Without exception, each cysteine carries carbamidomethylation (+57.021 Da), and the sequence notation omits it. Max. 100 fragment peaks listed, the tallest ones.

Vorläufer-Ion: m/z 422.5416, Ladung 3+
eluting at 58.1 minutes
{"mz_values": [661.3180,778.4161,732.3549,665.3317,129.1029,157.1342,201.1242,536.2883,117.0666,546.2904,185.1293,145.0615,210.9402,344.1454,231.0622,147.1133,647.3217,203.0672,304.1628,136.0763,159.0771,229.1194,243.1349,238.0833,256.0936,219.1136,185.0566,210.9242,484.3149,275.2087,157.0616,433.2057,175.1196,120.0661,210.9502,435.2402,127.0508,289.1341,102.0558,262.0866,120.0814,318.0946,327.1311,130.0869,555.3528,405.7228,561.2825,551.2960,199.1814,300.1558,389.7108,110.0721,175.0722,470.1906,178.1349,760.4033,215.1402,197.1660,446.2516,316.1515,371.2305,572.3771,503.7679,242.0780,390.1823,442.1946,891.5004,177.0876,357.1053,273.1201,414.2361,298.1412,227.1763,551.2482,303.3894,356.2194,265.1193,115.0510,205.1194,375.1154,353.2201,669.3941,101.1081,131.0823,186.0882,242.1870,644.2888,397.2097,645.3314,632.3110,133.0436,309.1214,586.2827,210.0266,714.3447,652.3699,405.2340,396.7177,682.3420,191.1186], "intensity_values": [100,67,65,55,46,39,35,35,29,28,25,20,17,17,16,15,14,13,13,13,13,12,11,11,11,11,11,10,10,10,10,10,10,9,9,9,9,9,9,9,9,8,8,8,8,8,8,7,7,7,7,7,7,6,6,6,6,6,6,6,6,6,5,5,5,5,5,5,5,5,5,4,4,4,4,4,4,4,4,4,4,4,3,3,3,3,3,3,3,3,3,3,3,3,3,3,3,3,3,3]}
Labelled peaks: {"y1 +K": 147.1133, "y2 +K": 275.2087, "y3 +C": 435.2402, "y4 +T": 536.2883, "y5 +E": 665.3317, "y6 +L": 778.4161, "y6²⁺": 389.7108, "y7 +I": 891.5004, "y7²⁺": 446.2516, "y8²⁺ +D": 503.7679, "y9²⁺ +D": 561.2825, "b2 +GS": 145.0615, "b4 +DD": 375.1154, "y1-H2O": 129.1029, "y1-NH3": 130.0869, "y5-H2O": 647.3217, "y6-H2O": 760.4033, "b2-H2O": 127.0508, "b3-H2O": 242.0780, "b4-H2O": 357.1053, "b5-H2O": 470.1906, "b10-H2O²⁺": 551.2482, "a2": 117.0666, "internal SDD": 318.0946, "internal DDI": 344.1454, "internal ILE": 356.2194, "internal TCK": 390.1823, "imm. K": 101.1081, "imm. E": 102.0558, "imm. C(cam)": 133.0436}
Top hit: GSDDILETCKK 99%
Modified residues: only the fixed ones; Chemical formula: C51H88N14O21S; Share of listed intensity explained: 37%; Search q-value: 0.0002; From protein: GH08937p (ND-24, Q7JYN2); Location: 164-174; Protein's organism: Drosophila melanogaster; Observed mass: 1264.603 Da; Order not shown by the fragments: G1-S2

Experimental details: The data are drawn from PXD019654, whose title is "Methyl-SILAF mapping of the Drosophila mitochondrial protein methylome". Organism of origin: Drosophila melanogaster. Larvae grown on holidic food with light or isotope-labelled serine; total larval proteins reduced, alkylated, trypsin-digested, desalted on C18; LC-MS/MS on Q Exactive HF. Protease: trypsin. Frag. method: HCD.